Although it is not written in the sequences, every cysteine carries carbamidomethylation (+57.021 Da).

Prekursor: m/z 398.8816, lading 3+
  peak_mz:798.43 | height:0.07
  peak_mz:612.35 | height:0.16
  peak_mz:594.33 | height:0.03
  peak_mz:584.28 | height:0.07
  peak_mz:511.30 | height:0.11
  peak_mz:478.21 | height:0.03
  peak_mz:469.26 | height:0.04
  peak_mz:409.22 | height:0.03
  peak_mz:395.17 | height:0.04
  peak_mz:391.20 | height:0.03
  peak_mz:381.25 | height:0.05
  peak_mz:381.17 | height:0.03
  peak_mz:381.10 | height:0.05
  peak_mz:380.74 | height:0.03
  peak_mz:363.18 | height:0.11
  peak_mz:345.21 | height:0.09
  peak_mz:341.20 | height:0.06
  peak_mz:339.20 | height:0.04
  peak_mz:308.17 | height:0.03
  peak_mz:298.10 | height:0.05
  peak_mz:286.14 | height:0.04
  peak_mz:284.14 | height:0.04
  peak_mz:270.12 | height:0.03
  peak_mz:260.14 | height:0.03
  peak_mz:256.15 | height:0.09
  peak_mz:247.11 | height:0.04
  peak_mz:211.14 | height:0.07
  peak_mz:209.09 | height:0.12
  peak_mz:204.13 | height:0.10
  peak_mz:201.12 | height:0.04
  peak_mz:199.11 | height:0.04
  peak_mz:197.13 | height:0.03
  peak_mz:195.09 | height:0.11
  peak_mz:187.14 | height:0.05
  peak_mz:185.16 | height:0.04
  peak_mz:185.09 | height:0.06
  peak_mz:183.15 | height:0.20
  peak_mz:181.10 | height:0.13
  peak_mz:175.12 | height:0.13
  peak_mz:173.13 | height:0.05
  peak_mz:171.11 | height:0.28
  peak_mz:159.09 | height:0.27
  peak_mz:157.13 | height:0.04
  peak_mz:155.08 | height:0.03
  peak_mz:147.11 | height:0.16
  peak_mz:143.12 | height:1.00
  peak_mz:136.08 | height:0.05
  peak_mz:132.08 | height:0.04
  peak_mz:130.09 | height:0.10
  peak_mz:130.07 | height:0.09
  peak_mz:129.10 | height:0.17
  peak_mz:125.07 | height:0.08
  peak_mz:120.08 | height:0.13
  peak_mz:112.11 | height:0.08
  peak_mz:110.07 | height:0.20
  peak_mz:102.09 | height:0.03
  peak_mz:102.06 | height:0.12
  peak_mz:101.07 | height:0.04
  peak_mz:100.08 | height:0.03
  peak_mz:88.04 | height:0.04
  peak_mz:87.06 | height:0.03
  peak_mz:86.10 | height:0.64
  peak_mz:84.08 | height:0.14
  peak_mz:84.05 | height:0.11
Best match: GIEPWTLGHGK (0.99)
PTMs: none | Monoisotopic mass: 1193.6193 Da | Precursor mass error: +3.1 ppm | Intensity explained: 62% | Bond coverage: 7 of 10 | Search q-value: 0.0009 | Source protein: Electron transfer flavoprotein-ubiquinone oxidoreductase, mitochondrial (let-721, Q11190) | Precursor neutral mass: 1193.623 Da
Peak assignments: immonium E-H2O 84.05 | immonium K-NH3 84.08 | immonium L/I 86.10 | immonium E 102.06 | immonium H 110.07 | y(1)-H2O 129.10 | y(1)-NH3 130.09 | a(2) 143.12 | y(1) 147.11 | immonium W 159.09 | b(2) 171.11 | int(GH) 195.09 | y(2) 204.13 | int(PW-CO) 256.15 | int(PW) 284.14 | int(LGH) 308.17 | y(3) 341.20 | y(7)-NH3^2 391.20 | y(5) 511.30 | y(6)-H2O 594.33 | y(6) 612.35 | y(7) 798.43

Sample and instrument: Organisms in this study: Caenorhabditis elegans and Homo sapiens. The peptides come from proteins digested with trypsin. Instrument: Q Exactive HF (fragmentation by HCD).